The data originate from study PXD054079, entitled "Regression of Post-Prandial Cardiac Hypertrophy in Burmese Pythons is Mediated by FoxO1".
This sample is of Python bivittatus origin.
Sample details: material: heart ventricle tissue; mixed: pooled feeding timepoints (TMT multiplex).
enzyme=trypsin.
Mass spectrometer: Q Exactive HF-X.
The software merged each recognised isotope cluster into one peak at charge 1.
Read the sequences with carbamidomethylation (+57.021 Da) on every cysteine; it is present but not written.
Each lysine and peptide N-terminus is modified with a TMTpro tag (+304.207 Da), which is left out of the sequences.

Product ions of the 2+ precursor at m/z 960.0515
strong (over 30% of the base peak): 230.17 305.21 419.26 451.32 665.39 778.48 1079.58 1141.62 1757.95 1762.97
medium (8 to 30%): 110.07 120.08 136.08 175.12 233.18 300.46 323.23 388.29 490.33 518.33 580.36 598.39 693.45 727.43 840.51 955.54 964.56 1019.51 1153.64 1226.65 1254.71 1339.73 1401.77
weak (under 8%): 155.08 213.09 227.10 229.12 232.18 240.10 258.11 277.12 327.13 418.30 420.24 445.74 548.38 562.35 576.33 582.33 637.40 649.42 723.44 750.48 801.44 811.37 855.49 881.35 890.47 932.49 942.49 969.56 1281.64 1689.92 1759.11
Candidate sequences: {"NVFIWDFIEK": "moderate", "NVFIWDFLEK": "very low"}
The I/L forms fit the peaks equally well.
Measured neutral mass: 1918.088 Da
Annotation, assuming the first:
120.08,immonium F
305.21,intact tag
419.26,b1
451.32,y1
490.33,a2
518.33,b2
562.35,y2-H2O
580.36,y2
637.40,a3
665.39,b3
693.45,y3
750.48,a4
778.48,b4
840.51,y4
955.54,y5
964.56,b5
1079.58,b6
1141.62,y6
1226.65,b7
1254.71,y7
1339.73,b8
1401.77,y8